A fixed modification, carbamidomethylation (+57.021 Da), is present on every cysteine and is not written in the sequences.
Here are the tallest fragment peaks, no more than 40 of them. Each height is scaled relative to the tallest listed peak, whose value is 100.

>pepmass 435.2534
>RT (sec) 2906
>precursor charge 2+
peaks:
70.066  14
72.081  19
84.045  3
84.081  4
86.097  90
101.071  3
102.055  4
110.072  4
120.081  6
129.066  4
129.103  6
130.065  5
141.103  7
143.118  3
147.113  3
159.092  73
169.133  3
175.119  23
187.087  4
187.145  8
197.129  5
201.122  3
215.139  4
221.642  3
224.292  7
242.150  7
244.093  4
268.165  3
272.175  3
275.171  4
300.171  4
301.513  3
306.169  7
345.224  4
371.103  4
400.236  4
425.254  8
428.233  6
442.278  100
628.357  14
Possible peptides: {"AGLWPGLR": "99%"}
PTMs: none; Calculated mass: 868.4919 Da; Explained intensity: 77%; Backbone bonds with an ion: 5 of 7; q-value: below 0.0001; Precursor neutral mass: 868.492 Da; Residues whose order the peaks leave open: A1-G2, G6-L7
Peak identities: 175.119 is y1, 345.224 is y3, 442.278 is y4, 221.642 is y4++, 628.357 is y5, 129.066 is b2, 242.150 is b3, 428.233 is b4, 425.254 is y4-NH3, 306.169 is y5-NH3++, 101.071 is a2, 400.236 is a4, 268.165 is PGL internal, 272.175 is LW-CO internal, 300.171 is LW internal, 70.066 is imm P, 86.097 is imm L/I, 159.092 is imm W

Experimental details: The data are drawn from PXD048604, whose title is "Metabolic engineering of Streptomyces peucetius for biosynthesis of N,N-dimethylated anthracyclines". Species sampled: Streptomyces peucetius subsp. caesius. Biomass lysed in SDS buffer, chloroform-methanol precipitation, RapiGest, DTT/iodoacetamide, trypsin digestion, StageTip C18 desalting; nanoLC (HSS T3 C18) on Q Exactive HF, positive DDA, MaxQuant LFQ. Protein digestion was performed with trypsin. Fragment spectra were generated by HCD and measured on Q Exactive HF.